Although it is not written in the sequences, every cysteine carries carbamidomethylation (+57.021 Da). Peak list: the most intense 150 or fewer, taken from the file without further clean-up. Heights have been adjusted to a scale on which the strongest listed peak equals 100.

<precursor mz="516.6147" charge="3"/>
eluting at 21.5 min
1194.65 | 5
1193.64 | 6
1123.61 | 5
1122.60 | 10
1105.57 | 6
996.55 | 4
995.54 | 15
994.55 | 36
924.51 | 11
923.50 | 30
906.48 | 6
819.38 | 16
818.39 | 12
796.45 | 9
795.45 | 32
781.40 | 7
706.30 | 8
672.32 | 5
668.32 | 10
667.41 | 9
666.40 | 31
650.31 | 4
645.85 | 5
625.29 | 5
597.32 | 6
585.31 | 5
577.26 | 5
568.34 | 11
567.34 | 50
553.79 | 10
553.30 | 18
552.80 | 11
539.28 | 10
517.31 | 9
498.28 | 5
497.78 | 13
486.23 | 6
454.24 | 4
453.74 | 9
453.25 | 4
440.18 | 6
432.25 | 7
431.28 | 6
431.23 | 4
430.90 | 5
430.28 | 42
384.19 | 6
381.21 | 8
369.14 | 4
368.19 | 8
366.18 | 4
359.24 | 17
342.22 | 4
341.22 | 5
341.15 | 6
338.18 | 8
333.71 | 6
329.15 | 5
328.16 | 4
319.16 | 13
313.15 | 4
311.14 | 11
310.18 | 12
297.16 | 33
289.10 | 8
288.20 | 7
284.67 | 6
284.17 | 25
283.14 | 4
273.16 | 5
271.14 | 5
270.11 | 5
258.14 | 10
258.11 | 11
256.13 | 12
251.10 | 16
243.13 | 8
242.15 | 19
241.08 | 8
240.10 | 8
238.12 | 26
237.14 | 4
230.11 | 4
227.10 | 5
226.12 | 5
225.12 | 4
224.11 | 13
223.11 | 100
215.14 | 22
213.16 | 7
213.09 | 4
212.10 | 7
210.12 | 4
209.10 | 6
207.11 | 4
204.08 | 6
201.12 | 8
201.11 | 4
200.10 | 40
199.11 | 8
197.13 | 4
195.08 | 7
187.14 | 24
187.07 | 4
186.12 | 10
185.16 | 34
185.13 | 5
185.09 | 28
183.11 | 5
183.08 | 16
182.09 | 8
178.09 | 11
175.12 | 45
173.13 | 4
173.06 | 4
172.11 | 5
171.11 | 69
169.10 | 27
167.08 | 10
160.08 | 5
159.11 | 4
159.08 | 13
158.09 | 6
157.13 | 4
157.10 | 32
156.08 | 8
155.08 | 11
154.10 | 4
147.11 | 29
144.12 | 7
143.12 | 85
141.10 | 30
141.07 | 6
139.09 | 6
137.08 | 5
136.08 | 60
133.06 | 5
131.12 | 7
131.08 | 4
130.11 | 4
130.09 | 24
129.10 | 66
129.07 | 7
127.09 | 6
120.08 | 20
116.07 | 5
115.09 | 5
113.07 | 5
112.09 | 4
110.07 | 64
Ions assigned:
  110.07 imm(H)
  112.09 imm(R-NH3)
  143.12 a_2+
  144.12 a_2+ isotope
  158.09 y_1-NH3+
  171.11 b_2+
  175.12 y_1+
  238.12 int. ASP-H2O
  256.13 int. ASP
  258.14 b_3+
  271.14 int. AQA
  284.17 y_5++
  284.67 y_5++ isotope
  288.20 y_2+
  297.16 int. PAQ
  311.14 int. AQE-H2O
  328.16 int. QAQ
  329.15 int. AQE
  333.71 y_6++
  342.22 y_3-NH3+
  359.24 y_3+
  366.18 int. EVH
  368.19 int. PAQA
  384.19 int. SPAQ
  430.28 y_4+
  430.90 y_12+++
  431.28 y_4+ isotope
  453.25 y_8-H2O++
  453.74 y_8-NH3++
  454.24 y_8-NH3++ isotope
  497.78 y_9++
  498.28 y_9++ isotope
  552.80 y_10-H2O++
  553.30 y_10-NH3++
  553.79 y_10-NH3++ isotope
  567.34 y_5+
  568.34 y_5+ isotope
  597.32 y_11++
  625.29 int. PAQAQE
  645.85 y_12++
  666.40 y_6+
  667.41 y_6+ isotope
  795.45 y_7+
  796.45 y_7+ isotope
  906.48 y_8-NH3+
  923.50 y_8+
  924.51 y_8+ isotope
  994.55 y_9+
  995.54 y_9+ isotope
  996.55 y_9+ 2nd isotope
  1105.57 y_10-NH3+
  1122.60 y_10+
  1123.61 y_10+ isotope
  1193.64 y_11+
  1194.65 y_11+ isotope
Candidate peptides:
- VASPAQAQEVHAALR | 99%
PTMs: none
Formula: C66H110N22O21
Cleavages seen: 13 of 14
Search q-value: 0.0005
Observed mass: 1546.822 Da
Stretches of unproven order: V1-A2

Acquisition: Proteolytic enzyme: trypsin. The peptide ions were fragmented by HCD.